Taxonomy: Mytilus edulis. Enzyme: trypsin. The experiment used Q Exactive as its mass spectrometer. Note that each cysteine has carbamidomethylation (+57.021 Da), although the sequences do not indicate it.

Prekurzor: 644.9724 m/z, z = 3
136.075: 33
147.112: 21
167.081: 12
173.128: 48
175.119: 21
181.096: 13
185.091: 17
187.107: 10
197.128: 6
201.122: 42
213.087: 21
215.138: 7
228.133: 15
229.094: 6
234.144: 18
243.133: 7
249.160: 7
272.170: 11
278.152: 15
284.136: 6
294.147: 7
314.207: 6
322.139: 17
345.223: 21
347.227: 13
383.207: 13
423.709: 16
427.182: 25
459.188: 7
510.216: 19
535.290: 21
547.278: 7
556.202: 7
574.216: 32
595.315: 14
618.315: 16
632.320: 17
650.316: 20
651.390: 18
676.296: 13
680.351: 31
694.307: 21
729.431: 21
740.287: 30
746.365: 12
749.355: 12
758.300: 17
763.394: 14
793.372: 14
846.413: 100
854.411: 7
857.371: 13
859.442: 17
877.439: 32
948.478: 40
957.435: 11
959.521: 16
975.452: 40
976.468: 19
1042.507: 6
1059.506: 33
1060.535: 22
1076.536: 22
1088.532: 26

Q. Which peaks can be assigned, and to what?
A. 147.11 [y1]; 181.10 [b2-CH4SO]; 278.15 [y2]; 427.18 [internal PDVD]; 459.19 [b4]; 510.22 [b5-CH4SO]; 535.29 [y4]; 556.20 [b5-H2O]; 574.22 [b5]; 650.32 [y5]; 680.35 [y12^2+]; 740.29 [b7-H2O]; 758.30 [b7]; 763.39 [y6]; 793.37 [b8-CH4SO]; 857.37 [b8]; 877.44 [y7]; 948.48 [y8]; 1059.51 [y9-NH3]; 1076.54 [y9]

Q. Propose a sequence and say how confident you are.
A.
1. M[+15.9949]PDVDPSVQANLDKEMK - high, 99%
Likely co-fragmented peptide: TVIEPMASDGLR (2+), giving 175.12 [y1]; 201.12 [b2]; 314.21 [b3]; 345.22 [y3]; 547.28 [y5]; 618.32 [y6]; 749.36 [y7]; 846.41 [y8]; 975.45 [y9]; 1088.53 [y10]